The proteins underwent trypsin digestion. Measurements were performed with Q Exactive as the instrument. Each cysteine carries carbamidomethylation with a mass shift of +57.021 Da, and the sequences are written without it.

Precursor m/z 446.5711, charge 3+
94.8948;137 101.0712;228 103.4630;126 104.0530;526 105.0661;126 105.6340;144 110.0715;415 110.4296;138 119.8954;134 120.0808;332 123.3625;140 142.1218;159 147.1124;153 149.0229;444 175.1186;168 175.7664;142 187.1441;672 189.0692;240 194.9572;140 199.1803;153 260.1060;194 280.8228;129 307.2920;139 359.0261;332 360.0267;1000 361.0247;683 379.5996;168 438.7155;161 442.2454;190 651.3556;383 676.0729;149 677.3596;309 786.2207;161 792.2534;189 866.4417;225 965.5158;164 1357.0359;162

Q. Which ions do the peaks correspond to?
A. 175.1186 (y1), 651.3556 (y5), 866.4417 (y7), 965.5158 (y8), 189.0692 (b2), 260.1060 (b3), 101.0712 (imm Q), 104.0530 (imm M), 110.0715 (imm H)

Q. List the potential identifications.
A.
  MGALVSQPHLER	99%

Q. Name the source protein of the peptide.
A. Aldehyde dehydrogenase 9 family, member A1b (aldh9a1b, A0A671UQF3), residues 355 to 366.

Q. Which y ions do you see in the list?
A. y1, y5, y7 and y8.